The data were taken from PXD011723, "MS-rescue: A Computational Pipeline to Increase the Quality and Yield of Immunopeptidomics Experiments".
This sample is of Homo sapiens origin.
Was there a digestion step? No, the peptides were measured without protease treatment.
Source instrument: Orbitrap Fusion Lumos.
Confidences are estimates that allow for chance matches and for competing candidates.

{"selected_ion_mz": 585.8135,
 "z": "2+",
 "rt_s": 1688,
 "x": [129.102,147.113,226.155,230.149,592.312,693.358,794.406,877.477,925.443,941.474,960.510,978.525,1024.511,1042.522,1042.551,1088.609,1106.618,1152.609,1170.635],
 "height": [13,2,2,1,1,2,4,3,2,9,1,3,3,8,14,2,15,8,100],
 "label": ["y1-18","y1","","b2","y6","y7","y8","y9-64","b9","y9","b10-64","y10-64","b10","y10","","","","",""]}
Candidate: KTFTTGM(ox)AAVK
Estimated probability: 0.99
PTMs: oxidation on M7 | Chemical formula: C51H87N13O16S | Monoisotopic mass: 1169.6114 Da | Precursor error: +0.9 ppm | Intensity explained: 28% | Source protein: Unconventional myosin-XVIIIa (MYO18A, Q92614) | Location: 1007-1017 | Protein's organism: Homo sapiens | Observed mass: 1169.612 Da | Residues the ladder does not order: G6-A9